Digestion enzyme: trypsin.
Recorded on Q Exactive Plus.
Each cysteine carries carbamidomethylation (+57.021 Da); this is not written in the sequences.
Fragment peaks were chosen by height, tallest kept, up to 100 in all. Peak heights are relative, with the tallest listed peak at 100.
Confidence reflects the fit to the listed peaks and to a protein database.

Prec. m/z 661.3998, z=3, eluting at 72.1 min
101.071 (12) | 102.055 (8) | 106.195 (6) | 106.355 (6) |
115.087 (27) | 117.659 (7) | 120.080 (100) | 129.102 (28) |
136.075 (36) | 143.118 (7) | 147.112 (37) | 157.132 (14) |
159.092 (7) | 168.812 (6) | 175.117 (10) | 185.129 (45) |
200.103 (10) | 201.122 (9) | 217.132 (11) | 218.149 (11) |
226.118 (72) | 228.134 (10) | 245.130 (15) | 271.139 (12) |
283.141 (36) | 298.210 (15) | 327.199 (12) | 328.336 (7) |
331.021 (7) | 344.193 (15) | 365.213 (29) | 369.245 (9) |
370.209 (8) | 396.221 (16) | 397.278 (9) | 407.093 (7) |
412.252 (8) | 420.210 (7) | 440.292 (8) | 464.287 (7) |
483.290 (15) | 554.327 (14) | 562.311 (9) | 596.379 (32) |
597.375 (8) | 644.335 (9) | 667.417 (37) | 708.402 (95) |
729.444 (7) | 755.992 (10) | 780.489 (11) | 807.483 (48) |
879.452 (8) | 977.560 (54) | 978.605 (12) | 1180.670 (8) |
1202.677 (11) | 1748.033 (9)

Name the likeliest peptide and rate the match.
IAIVQAALPQGIVPFVFAK
Estimated confidence: 99%

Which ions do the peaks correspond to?
m/z 101.071: Imm-Q
m/z 120.080: Imm-F
m/z 129.102: y1-18
m/z 147.112: y1
m/z 157.132: a2
m/z 185.129: b2
m/z 200.103: internal-QA
m/z 201.122: y2-17
m/z 217.132: internal-PF-28
m/z 218.149: y2
m/z 226.118: internal-PQ
m/z 228.134: internal-VQ
m/z 245.130: internal-PF
m/z 271.139: internal-QAA
m/z 283.141: internal-PQG
m/z 298.210: b3
m/z 344.193: internal-VPF
m/z 365.213: y3
m/z 370.209: internal-VQAA
m/z 396.221: internal-LPQG
m/z 397.278: b4
m/z 412.252: internal-AIVQ
m/z 464.287: y4
m/z 596.379: b6
m/z 667.417: b7
m/z 708.402: y6
m/z 729.444: y14^2
m/z 780.489: b8
m/z 807.483: y7
m/z 1202.677: y11
m/z 1748.033: b17-17

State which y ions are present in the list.
y1, y2, y3, y4, y6, y7, y11 and y14.

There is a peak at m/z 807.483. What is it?
The ion y7 gives the peak at m/z 807.483; it corresponds to the last 7 residues (VPFVFAK), charge 1+.

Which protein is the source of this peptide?
Auxin efflux carrier component 4 (PIN4, Q8RWZ6), residues 565 to 583; it is shared, with other genes numbering 7.

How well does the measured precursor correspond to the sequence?
That is an error of +0.6 ppm, since the calculated m/z is 661.3994.